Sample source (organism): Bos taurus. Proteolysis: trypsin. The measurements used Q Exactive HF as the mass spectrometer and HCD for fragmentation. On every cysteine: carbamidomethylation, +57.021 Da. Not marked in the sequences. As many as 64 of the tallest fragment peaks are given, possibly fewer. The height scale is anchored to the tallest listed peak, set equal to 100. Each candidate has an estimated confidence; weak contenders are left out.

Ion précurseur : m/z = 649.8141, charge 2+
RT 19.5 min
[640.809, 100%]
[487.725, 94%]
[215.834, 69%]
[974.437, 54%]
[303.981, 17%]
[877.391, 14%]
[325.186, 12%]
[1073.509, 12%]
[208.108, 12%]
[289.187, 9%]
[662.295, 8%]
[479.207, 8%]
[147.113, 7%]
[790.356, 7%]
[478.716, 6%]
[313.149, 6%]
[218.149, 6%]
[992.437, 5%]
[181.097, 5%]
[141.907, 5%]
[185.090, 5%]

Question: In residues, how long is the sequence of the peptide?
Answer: The peptide has 12 residues.

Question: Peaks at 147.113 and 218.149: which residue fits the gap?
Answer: The match is alanine (A): gap 71.036, residue mass 71.037.

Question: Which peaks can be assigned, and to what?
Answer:
147.113	y1
218.149	y2
289.187	y3
662.295	y6
790.356	y7
877.391	y8
974.437	y9
487.725	y9^2+
1073.509	y10
325.186	b3
478.716	y9-H2O^2+
479.207	y9-NH3^2+
208.108	b2-H2O
992.437	b9-H2O
640.809	parent-H2O^2+
185.090	internal-PS
313.149	internal-PSQ

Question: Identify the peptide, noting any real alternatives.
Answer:
- QPVPSQEDEAAK [99%]

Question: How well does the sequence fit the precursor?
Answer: The error is -1.0 ppm relative to the theoretical m/z of 649.8148.